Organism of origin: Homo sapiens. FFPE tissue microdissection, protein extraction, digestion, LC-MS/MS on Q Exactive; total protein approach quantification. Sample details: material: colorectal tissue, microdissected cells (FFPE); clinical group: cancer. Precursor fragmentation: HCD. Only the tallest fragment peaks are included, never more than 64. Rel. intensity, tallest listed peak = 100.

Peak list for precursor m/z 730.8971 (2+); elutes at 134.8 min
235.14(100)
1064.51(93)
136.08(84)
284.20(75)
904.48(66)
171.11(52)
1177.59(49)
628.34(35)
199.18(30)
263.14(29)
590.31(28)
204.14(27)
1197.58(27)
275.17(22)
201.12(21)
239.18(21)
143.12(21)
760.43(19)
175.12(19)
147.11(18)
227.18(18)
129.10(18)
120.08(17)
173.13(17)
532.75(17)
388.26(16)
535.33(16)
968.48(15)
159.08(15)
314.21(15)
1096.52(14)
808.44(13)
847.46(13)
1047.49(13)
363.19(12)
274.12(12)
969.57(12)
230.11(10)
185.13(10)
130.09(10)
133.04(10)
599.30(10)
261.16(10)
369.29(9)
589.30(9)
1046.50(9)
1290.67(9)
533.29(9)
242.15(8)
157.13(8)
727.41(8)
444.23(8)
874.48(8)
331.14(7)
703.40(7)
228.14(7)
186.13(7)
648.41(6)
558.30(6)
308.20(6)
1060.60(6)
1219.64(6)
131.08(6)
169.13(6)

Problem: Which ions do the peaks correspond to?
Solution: 147.11 [y1 +K], 363.19 [y3 +TD], 533.29 [y5 +GL], 590.31 [y6 +G], 703.40 [y7 +L], 760.43 [y8 +G], 847.46 [y9 +S], 904.48 [y10 +G], 1064.51 [y11 +C(cam)], 532.75 [y11++], 1177.59 [y12 +I], 589.30 [y12++], 1290.67 [y13 +I], 171.11 [b2 +VA], 284.20 [b3 +I], 129.10 [y1-H2O], 130.09 [y1-NH3], 444.23 [y10-NH3++], 1046.50 [y11-H2O], 1047.49 [y11-NH3], 143.12 [a2], 157.13 [internal AI-CO], 185.13 [internal AI], 199.18 [internal II-CO], 227.18 [internal II], 228.14 [internal GLG], 274.12 [internal IC(cam)], 331.14 [internal IC(cam)G], 133.04 [C(cam) immonium]

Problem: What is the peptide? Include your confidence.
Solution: VAIIC(cam)GSGLGGLTDK
Estimated probability: 99%

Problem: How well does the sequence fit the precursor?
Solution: Calculated m/z: 730.8925; error: +6.3 ppm.

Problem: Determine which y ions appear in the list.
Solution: y1, y3, y5, y6, y7, y8, y9, y10, y11, y12 and y13.

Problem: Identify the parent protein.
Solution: Purine nucleoside phosphorylase (PNP, P00491), residues 27 to 41.